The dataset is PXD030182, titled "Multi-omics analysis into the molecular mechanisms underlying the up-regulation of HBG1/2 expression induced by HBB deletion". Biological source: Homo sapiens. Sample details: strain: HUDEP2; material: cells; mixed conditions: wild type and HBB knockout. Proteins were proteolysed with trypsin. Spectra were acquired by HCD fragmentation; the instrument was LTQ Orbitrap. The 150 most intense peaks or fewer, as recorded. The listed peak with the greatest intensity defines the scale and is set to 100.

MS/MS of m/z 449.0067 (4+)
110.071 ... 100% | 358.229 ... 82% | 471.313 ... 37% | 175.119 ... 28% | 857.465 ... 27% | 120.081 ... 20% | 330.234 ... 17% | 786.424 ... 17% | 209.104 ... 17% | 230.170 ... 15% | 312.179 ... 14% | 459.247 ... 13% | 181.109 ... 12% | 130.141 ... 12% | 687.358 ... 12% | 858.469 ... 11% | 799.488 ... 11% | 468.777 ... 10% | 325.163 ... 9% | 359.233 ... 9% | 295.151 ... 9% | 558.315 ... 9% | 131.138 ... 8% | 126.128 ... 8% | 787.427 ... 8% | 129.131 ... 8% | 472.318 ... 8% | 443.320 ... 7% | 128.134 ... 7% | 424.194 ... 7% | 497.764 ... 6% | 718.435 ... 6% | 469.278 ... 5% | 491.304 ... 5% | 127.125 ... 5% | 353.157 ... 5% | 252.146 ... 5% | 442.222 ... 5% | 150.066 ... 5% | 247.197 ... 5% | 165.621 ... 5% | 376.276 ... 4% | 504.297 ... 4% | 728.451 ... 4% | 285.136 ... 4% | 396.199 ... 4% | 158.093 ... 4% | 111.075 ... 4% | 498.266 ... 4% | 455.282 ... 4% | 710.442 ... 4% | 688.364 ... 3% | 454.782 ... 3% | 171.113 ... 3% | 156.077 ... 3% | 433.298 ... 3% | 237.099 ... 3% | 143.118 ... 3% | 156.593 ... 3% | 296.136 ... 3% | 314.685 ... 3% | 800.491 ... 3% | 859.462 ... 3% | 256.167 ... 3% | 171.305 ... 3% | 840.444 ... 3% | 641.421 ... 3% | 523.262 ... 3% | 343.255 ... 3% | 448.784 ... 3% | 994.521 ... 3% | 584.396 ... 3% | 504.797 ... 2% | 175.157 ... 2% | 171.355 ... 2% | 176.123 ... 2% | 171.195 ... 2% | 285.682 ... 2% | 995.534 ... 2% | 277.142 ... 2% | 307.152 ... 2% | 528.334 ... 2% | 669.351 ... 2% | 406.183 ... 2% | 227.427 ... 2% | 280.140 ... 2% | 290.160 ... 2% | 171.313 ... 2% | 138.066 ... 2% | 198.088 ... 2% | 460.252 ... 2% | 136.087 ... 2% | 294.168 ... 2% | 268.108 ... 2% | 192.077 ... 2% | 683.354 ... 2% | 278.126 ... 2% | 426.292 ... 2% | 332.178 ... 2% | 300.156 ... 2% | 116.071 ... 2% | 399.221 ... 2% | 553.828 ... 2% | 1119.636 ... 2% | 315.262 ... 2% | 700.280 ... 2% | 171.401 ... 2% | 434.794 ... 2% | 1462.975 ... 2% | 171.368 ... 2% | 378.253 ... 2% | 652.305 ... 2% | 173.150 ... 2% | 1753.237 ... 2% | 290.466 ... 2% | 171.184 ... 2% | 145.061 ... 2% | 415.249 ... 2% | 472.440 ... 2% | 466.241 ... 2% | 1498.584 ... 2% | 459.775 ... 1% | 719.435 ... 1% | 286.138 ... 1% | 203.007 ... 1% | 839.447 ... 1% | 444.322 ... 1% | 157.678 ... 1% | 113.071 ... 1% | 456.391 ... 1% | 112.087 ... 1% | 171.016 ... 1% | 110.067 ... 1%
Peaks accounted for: y(1) (175.119), y(2) (312.179), y(2)^2 (156.593), y(3) (459.247), y(4) (558.315), y(5) (687.358), y(6) (786.424), y(7) (857.465), y(8) (994.521), y(8)^2 (497.764), y(8)^3 (332.178), b(1) (358.229), b(2) (471.313), b(3) (584.396), b(4) (641.421), b(5) (728.451), b(6) (799.488), b(7)^2 (468.777), b(8)^2 (504.297), b(9)^2 (553.828), y(1)-NH3 (158.093), y(2)-H2O (294.168), y(2)-NH3 (295.151), y(3)-NH3 (442.222), y(5)-H2O (669.351), y(7)-H2O (839.447), y(7)-NH3 (840.444), b(5)-H2O (710.442), b(7)-H2O^2 (459.775), a(1) (330.234), a(2) (443.320), int LG-CO (143.118), int GS (145.061), int LG (171.113), int AH-CO (181.109), int AH (209.104), int SAH-H2O (278.126), int AHA (280.140), int FH (285.136), int SAH (296.136), int AVE (300.156), int GSAH (353.157), immonium H (110.071), immonium R-NH3 (112.087), immonium F (120.081), cleaved tag (230.170), tag reporter (126.128), tag reporter (127.125), tag reporter (128.134), tag reporter (129.131), tag reporter (130.141), tag reporter (131.138), immonium H+i (111.075), y(1)+i (176.123), int FH+i (286.138), b(1)+i (359.233), a(2)+i (444.322), y(3)+i (460.252), b(7)^2+i (469.278), b(2)+i (472.318), y(8)^2+i (498.266), b(8)^2+i (504.797), y(5)+i (688.364), y(6)+i (787.427), b(6)+i (800.491), y(7)+i (858.469)
Proposed sequence: (tmt)-QLLGSAHAVEVFHR (99%)
Modifications: a TMT 6/10/11-plex tag on the N-terminus; Chemical formula: C78[13C]4H130N23[15N]O21; Error: +1.7 ppm; Matched intensity: 79%; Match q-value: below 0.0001; Protein match: Spectrin alpha chain, erythrocytic 1 (SPTA1, P02549)